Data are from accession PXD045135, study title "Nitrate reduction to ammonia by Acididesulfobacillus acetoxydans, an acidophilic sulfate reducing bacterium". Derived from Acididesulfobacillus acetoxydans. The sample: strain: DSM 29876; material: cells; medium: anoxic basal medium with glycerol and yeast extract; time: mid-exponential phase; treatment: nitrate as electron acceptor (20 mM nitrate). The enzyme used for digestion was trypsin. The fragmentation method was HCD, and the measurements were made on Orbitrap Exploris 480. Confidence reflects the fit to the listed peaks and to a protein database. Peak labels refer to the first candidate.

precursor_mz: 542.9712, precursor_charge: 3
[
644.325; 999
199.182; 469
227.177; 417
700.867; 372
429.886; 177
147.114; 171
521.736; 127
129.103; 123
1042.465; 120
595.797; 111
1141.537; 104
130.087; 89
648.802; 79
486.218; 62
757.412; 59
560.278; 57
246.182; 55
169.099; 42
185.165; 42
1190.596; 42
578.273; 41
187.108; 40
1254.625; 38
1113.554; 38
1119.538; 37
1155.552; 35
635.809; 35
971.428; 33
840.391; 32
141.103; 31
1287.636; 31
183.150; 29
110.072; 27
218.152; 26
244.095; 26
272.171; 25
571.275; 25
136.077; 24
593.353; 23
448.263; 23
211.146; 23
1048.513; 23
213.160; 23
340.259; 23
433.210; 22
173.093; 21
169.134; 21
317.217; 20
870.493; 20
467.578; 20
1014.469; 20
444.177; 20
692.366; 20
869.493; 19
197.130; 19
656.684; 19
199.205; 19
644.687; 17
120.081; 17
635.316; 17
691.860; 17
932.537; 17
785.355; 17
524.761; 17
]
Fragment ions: y(1) (147.114); y(2) (246.182); y(3) (317.217); y(4) (448.263); y(9) (1048.513); y(9)++ (524.761); y(10) (1119.538); y(10)++ (560.278); y(11) (1190.596); y(11)++ (595.797); y(12) (1287.636); y(12)++ (644.325); y(12)+++ (429.886); y(13)++ (700.867); y(13)+++ (467.578); y(14)++ (757.412); b(2) (227.177); b(3) (340.259); y(1)-H2O (129.103); y(1)-NH3 (130.087); y(12)-H2O++ (635.316); y(12)-NH3++ (635.809); y(13)-H2O++ (691.860); a(2) (199.182); PA-CO internal (141.103); PA internal (169.099); LP-CO internal (183.150); LP internal (211.146); y(13)-H2O++ 13C (692.366)
Best hit: LLLPAAGEREEMAVK
Match confidence: very high
Other contenders: none in contention
Formula: C71H123N19O22S; Calculated mass: 1625.8811 Da; Intensity explained: 74%; Backbone bonds with an ion: 10 of 14; Protein's organism: Acididesulfobacillus acetoxydans; Neutral mass: 1625.892 Da; Residues whose order the peaks leave open: G7-E11